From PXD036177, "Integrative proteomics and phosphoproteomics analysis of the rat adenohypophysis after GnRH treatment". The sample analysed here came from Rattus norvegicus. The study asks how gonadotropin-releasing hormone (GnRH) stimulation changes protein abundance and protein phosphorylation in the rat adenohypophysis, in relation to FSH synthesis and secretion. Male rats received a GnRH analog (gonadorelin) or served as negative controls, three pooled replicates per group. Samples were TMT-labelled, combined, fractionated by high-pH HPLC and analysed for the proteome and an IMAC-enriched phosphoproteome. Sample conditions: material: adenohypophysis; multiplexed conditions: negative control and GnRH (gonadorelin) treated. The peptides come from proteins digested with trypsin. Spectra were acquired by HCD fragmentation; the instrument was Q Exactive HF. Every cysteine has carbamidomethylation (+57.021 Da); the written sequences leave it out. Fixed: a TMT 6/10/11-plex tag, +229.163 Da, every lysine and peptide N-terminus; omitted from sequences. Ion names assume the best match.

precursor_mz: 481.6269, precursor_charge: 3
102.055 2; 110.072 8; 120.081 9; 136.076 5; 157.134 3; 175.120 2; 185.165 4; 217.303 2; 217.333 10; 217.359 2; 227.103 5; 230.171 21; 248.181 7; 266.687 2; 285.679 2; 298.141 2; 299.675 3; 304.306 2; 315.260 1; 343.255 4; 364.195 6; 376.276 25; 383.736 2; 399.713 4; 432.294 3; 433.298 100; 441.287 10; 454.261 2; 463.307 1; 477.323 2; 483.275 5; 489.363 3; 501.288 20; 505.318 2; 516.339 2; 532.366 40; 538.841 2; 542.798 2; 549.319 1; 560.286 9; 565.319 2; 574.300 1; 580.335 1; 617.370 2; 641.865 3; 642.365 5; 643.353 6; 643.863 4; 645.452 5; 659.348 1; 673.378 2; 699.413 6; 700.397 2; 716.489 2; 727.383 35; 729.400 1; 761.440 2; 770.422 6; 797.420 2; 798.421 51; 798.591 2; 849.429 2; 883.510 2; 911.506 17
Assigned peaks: y1 = 376.276, y2 = 433.298, y3 = 532.366, y3^2 = 266.687, y4 = 645.452, y5 = 716.489, b3 = 501.288, b5 = 727.383, b6 = 798.421, b7 = 911.506, b3-H2O = 483.275, b4-H2O = 580.335, a6 = 770.422, a7 = 883.510, int. PE = 227.103, int. PEA = 298.141, immonium E = 102.055, whole tag = 230.171
Suggested sequence: PSSPEALVGK
Probability: 99%
Other candidates: -
Formula: C59[13C]8H113N13[15N]2O19
Calculated mass: 1441.8546 Da
Error: +2.9 ppm
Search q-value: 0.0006
Protein: Complement C3 (C3, P01026)
Position in protein: 313-322
Taxon: Rattus norvegicus
Observed mass: 1441.859 Da
Residues whose order the peaks leave open: P1-S3, P4-E5